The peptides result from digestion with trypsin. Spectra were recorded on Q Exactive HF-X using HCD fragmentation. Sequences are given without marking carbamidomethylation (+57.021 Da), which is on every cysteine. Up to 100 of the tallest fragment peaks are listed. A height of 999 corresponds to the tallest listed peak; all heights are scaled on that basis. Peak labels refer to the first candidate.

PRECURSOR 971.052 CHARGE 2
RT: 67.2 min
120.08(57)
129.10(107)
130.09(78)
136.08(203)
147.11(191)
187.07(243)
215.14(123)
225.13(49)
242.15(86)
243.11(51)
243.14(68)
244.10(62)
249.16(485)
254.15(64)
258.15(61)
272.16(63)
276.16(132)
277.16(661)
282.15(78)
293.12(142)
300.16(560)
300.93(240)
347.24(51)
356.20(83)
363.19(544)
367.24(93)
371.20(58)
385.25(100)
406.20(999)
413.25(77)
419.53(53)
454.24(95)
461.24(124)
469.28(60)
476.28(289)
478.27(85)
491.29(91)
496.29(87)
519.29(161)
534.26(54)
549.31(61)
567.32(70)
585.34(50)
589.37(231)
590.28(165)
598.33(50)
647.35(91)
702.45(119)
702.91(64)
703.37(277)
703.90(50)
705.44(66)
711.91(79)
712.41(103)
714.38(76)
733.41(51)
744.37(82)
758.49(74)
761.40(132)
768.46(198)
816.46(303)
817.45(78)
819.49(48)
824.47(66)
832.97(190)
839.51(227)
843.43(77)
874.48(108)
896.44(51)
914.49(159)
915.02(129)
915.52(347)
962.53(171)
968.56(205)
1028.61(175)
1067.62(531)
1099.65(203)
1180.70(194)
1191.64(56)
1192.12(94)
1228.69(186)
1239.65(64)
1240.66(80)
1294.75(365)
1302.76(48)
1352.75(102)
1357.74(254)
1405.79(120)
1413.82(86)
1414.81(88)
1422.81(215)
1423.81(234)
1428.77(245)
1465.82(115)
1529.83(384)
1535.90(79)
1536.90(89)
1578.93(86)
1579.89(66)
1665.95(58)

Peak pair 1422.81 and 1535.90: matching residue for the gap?
Observed difference: 113.09. Matching residue: leucine or isoleucine (L/I). Residue mass: 113.08.

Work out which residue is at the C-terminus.
Lysine, symbol K.

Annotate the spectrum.
ion	m/z
b3	406.20
b2	277.16
y3	363.19
y9	1067.62
a2	249.16
y11	1294.75
y4	476.28
y12 isotope	1423.81
y5	589.37
y7	839.51
y12	1422.81
y8	968.56
immonium Y	136.08
y13^2+	768.46
y10	1180.70
y1	147.11
y14^2+	832.97
precursor-NH3^2+	962.53
b4	519.29
int. YE	293.12
y2	276.16
b6	761.40
int. EI-CO	215.14
y12-NH3	1405.79
y6	702.45
b12	1465.82
b7	874.48
y1-H2O	129.10
y12^2+ isotope	712.41
b11	1352.75
b5	647.35
a4	491.29
y13 isotope	1536.90
b13	1578.93
int. IQ	242.15
int. IQN	356.20
b6-NH3	744.37
b10 isotope	1240.66
y13	1535.90
y12^2+	711.91
y1-NH3	130.09
int. EI	243.14
b14-H2O^2+	824.47
y12-H2O^2+	702.91
b10	1239.65
y2-H2O	258.15
int. IQNI	469.28
int. EIQ	371.20
b14	1665.95
int. YEIQ	534.26
int. QN	243.11
b12^2+	733.41
int. EI-H2O	225.13

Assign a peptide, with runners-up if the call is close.
IYEIQNIVEHILLSEK - 99%
Probable second peptide in the scan: EGLITAEEALVLLENEAK, 2+, precursor 971.54. Ions: b2 187.07, b3 300.16, b4 413.25, y4 461.24, y6 703.37, y7 816.46, b8 843.43, y8 915.52, y9 1028.61, y10 1099.65, y11 1228.69, y12 1357.74, y13 1428.77, y14 1529.83